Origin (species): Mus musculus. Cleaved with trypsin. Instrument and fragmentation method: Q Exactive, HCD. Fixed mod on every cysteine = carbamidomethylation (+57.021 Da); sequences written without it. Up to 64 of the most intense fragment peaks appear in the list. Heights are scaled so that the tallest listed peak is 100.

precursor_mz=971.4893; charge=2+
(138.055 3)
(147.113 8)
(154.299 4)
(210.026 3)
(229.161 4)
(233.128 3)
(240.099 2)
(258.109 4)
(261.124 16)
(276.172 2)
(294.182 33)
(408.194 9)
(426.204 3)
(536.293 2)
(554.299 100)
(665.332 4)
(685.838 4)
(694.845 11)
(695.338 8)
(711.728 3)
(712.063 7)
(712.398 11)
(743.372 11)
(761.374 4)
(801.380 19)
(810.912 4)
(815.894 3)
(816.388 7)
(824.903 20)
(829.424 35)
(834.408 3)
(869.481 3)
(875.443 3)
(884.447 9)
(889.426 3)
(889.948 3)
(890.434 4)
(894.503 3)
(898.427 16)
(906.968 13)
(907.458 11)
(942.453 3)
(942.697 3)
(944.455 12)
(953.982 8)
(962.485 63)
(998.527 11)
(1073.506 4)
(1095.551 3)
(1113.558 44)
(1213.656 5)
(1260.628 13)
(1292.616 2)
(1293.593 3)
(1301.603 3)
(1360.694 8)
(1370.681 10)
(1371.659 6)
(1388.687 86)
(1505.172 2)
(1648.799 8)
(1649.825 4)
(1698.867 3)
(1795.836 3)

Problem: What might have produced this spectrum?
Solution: EQVKREVEDFQPYFK (almost certain, 99%)

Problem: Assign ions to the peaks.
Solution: y4 = 554.299; b11 = 1388.687; prec-H2O 2+ = 962.485; b9 = 1113.558; y6 = 829.424; y2 = 294.182; b13 2+ = 824.903; internal PY = 261.124; b10 = 1260.628; y14 2+ = 906.968; y7 = 944.455; b11 2+ = 694.845; b8 = 998.527; b12 2+ = 743.372; b11-H2O = 1370.681; internal PYF = 408.194; y1 = 147.113; a11 = 1360.694; b13 = 1648.799; b13-NH3 2+ = 816.388; b11-NH3 = 1371.659; b11-H2O 2+ = 685.838; y5-NH3 = 665.332; b2 = 258.109; b14-H2O 2+ = 889.426; b13-H2O 2+ = 815.894; internal PY-CO = 233.128; b9-H2O = 1095.551; b7 = 869.481; y10 = 1301.603; b2-H2O = 240.099; y2-H2O = 276.172

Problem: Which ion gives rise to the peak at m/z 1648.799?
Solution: The ion b13 accounts for m/z 1648.799: the first 13 residues (EQVKREVEDFQPY), charge 1+.

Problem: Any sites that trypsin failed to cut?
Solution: The missed-cleavage count is 2, with no cut after K4 and R5.

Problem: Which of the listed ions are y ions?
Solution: y1, y2, y4, y6, y7, y10 and y14.